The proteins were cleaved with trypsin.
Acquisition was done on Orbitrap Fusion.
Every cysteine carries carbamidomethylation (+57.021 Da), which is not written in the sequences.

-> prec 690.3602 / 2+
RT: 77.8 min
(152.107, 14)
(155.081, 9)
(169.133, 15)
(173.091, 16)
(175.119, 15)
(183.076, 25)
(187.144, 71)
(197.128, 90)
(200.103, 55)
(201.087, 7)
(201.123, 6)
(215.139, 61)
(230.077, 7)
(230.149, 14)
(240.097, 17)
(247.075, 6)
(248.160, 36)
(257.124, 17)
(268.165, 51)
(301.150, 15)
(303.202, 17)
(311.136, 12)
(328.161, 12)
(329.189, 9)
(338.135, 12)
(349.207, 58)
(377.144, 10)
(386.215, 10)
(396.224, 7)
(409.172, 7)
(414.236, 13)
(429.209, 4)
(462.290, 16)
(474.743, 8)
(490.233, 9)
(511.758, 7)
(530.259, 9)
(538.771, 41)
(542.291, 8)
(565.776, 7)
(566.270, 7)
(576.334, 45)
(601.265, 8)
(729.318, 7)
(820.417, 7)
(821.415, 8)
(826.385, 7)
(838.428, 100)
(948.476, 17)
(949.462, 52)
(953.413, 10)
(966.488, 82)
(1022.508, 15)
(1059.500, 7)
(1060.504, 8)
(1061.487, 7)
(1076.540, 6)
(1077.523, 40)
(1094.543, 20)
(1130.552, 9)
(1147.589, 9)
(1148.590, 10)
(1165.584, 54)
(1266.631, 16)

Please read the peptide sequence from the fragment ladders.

The precursor sits at m/z 690.3602 with charge 2+, so the neutral mass is 1378.706 Da.

y series | from C-terminus | start H2O + H+ (19.018):
y2 248.160: +229.142 = maybe K + T; order not shown
y3 349.207: +101.047 = T
y4 462.290: +113.083 = L/I
y5 576.334: +114.044 = N
y7 838.428: +262.094 = maybe D + F, or M + M; order not shown
y8 966.488: +128.060 = Q
y9 1094.543: +128.055 = Q
y10 1165.584: +71.041 = A
y11 1266.631: +101.047 = T
Last y ion to whole peptide (MH+): 113.08 = L/I

b ladder, read from the N-terminal end, beginning with a proton (1.007):
b2 215.139: +214.132 = maybe L/I + T; order not shown
b4 414.236: +199.097 = maybe A + Q; order not shown
b5 542.291: +128.055 = Q

Putting the steps together: LTAQQ<gap 262.094>NLT<gap 229.142>. This is not a full sequence. Any L could be I.

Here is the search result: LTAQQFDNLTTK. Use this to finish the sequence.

FD accounts for the 262.094 gap (calc. 262.095).
TK accounts for the 229.142 gap (calc. 229.143).
The peptide's calculated mass is 1378.709 Da.

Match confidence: confident, 99%
Ions assigned:
y(2) 248.160
y(3) 349.207
y(4) 462.290
y(5) 576.334
y(7) 838.428
y(8) 966.488
y(9) 1094.543
y(10) 1165.584
y(11) 1266.631
b(2) 215.139
b(4) 414.236
b(5) 542.291
y(2)-H2O 230.149
y(7)-H2O 820.417
y(8)-H2O 948.476
y(8)-NH3 949.462
y(8)-H2O^2 474.743
y(9)-H2O 1076.540
y(9)-NH3 1077.523
y(9)-H2O^2 538.771
b(2)-H2O 197.128
b(3)-H2O 268.165
b(4)-H2O 396.224
a(2) 187.144
int. TA-H2O 155.081
int. TA 173.091
int. AQ 200.103
int. DN 230.077
int. QQ 257.124
int. TAQ 301.150
int. AQQ 328.161
int. FDN 377.144
int. TAQQ 429.209
y(7)-H2O iso1 821.415